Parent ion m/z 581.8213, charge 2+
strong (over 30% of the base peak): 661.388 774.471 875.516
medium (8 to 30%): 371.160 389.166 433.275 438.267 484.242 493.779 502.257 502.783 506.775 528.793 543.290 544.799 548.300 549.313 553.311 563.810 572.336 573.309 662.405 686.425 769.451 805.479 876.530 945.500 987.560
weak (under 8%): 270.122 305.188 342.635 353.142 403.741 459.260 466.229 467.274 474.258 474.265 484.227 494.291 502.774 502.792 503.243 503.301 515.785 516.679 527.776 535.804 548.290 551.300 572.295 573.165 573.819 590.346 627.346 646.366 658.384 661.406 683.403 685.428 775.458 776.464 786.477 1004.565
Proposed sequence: GTETIIDKSKA
Chance of being right: 0.99
Modified residues: none | Calculated mass: 1161.6241 Da | Protein match: Hydroxymethylglutaryl-CoA synthase, mitochondrial (Hmgcs2, P54869) | Location: 130-140 | Order not shown by the fragments: K10-A11
Explained peaks: y3 (305.19), b4-H2O (371.16), b4 (389.17), y4 (433.28), y8²⁺ (438.27), int(DKSK) (459.26), a5 (474.26), b5-H2O (484.24), y9-H2O²⁺ (493.78), b5 (502.26), y9²⁺ (502.78), b10-NH3²⁺ (528.79), y10-NH3²⁺ (544.80), y5 (548.30), y10²⁺ (553.31), precursor-NH3²⁺ (573.31), y6 (661.39), y7 (774.47), y8 (875.52), b9 (945.50), y9 (1004.57)

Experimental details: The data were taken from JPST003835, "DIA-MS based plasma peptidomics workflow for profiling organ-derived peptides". The material is from Mus musculus. Sample conditions: material: liver; extract: endogenous peptide extract. No protease was added before measurement. Acquired on timsTOF HT.